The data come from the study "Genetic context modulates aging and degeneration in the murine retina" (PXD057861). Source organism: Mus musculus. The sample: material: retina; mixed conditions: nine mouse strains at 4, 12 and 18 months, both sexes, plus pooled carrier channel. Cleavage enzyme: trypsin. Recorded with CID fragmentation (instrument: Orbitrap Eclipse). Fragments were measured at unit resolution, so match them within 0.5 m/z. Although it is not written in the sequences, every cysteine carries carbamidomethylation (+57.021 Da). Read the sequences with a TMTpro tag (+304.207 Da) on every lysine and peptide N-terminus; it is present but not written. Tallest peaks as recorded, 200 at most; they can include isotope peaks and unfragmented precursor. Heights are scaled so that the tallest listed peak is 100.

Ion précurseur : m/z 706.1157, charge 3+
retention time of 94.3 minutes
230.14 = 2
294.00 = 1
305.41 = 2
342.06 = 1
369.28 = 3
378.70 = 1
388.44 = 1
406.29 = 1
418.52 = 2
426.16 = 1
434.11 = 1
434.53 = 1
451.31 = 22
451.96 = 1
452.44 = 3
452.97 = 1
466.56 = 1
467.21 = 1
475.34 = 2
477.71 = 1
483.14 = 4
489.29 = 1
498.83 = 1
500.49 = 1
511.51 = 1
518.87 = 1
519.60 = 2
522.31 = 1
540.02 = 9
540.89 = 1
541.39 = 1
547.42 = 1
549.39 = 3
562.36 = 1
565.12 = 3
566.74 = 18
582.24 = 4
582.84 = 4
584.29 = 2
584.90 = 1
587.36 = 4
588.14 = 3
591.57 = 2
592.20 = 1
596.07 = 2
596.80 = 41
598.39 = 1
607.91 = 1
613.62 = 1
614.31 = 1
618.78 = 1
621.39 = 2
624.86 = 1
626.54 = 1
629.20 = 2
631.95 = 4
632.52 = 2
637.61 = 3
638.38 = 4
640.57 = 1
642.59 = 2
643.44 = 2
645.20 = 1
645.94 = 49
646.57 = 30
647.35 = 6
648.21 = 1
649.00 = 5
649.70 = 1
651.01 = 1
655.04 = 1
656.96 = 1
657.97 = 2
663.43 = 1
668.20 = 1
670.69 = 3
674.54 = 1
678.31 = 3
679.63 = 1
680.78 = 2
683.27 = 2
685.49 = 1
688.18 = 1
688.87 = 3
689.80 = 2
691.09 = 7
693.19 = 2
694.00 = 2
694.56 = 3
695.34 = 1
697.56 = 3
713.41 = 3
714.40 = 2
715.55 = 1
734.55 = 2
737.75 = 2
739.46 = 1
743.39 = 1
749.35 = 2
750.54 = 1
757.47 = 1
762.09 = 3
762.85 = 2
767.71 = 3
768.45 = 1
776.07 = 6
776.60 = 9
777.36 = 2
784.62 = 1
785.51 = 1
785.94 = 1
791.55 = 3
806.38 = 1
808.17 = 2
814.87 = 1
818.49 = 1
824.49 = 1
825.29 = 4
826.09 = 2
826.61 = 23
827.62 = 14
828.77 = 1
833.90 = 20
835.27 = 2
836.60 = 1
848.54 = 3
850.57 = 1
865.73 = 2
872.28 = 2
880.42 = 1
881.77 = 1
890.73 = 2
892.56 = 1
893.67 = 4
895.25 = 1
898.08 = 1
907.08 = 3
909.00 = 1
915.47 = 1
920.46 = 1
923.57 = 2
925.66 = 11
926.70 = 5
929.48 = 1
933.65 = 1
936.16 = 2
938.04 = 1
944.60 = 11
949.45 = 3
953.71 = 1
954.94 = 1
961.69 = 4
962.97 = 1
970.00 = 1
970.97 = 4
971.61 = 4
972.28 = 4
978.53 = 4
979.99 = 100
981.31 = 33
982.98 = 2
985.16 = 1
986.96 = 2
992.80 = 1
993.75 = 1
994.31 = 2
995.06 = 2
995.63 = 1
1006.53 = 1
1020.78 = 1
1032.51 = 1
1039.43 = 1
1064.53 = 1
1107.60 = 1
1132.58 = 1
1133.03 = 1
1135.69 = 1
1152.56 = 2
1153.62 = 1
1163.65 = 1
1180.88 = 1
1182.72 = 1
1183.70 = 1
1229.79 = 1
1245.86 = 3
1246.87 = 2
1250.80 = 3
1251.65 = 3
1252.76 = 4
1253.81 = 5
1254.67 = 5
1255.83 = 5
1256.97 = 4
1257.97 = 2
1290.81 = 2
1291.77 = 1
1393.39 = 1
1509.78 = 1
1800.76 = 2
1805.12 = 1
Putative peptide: KLNNLVLFDK - 0.99
Formula: C80[13C]21H169N17[15N]6O24 | Calculated mass: 2115.3237 Da | Bonds covered: 7 of 9 | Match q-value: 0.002 | Protein match: Small ribosomal subunit protein eS25 (Rps25, P62852) | Location: 43-52 | Organism: Mus musculus | Observed mass: 2115.325 Da | Termini: one end was not made by the enzyme | Order taken from the database: K1-N3
Peak labels: 451.31 -> y1 | 483.14 -> b3 2+ | 540.02 -> b4 2+ | 549.39 -> y2-NH3 | 566.74 -> y2 | 596.80 -> b5 2+ | 645.94 -> b6 2+ | 713.41 -> y3 | 714.40 -> y3 M+1 | 776.07 -> b8 2+ | 826.61 -> y4 | 827.62 -> y4 M+1 | 833.90 -> b9 2+ | 925.66 -> y5 | 926.70 -> y5 M+1